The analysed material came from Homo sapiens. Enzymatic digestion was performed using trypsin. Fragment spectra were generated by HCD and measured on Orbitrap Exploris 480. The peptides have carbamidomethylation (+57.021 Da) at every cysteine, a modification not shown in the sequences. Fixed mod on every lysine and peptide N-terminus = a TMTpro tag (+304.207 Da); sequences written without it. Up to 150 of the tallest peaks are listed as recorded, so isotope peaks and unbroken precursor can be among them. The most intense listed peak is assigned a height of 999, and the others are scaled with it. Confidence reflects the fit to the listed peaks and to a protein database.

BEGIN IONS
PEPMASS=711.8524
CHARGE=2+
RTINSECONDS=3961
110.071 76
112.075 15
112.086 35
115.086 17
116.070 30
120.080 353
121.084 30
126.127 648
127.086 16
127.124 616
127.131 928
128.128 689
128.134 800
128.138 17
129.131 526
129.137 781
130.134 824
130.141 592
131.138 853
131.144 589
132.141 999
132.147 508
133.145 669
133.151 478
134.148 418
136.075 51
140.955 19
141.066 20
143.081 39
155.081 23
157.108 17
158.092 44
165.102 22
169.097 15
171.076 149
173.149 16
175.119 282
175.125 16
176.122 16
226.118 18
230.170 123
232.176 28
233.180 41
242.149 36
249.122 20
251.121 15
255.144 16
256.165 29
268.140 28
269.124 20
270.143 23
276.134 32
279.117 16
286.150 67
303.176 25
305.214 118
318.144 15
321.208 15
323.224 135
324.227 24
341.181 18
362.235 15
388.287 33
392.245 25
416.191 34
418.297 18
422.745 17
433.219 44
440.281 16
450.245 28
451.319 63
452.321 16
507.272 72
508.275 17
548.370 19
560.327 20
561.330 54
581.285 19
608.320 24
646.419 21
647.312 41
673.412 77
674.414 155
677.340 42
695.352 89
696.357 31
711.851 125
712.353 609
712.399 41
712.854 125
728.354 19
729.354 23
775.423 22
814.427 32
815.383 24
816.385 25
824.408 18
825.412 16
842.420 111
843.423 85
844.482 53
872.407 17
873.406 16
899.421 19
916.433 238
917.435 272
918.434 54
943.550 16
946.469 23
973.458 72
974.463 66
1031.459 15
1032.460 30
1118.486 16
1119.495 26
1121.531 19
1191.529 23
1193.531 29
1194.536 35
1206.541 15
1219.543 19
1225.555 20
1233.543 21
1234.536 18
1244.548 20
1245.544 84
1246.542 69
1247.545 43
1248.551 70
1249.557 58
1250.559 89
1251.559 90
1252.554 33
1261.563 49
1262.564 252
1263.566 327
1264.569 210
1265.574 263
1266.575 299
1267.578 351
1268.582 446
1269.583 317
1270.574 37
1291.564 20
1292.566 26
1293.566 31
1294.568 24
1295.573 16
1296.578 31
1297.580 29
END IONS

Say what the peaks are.
reporter ion (132.14), reporter ion (127.13), reporter ion (131.14), reporter ion (130.13), reporter ion (128.13), reporter ion (129.14), reporter ion (128.13), reporter ion (133.15), reporter ion (126.13), reporter ion (127.12), reporter ion (130.14), reporter ion (131.14), reporter ion (129.13), reporter ion (132.15), reporter ion (133.15), reporter ion (134.15), immonium F (120.08), y1 (175.12), y7 M+1 (917.44), y7 (916.43), precursor^2 (711.85), tag ion (305.21), b5 (842.42), b4 (695.35), b5 M+1 (843.42), b6 (973.46), b2 (507.27), y2-17 (286.15), b6 M+1 (974.46), y7 M+2 (918.43), y1-17 (158.09), y3-17 (433.22), b4-18 (677.34), immonium R-17 (112.09), a5 (814.43), b4 M+1 (696.36), immonium F M+1 (121.08), y3 (450.25), y2 (303.18), b1 (392.25), y6 M+1 (816.39), y6 (815.38), b3 (608.32), y5 (728.35), y4 (581.29), b5-18 (824.41), reporter ion (128.14), b2 M+1 (508.28), y1-18 (157.11), y1 M+1 (176.12), b5-18 M+1 (825.41), y8 (1031.46)

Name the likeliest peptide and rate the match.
{"SDTSFMFQR": "99%"}

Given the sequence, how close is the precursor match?
With a calculated m/z of 711.8540, the error comes to -2.2 ppm.

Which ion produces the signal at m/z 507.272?
m/z 507.272 is due to b2, that is, the first 2 residues (SD), charge 1+.

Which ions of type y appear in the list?
y1, y2, y3, y4, y5, y6, y7 and y8.

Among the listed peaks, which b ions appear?
b1, b2, b3, b4, b5 and b6.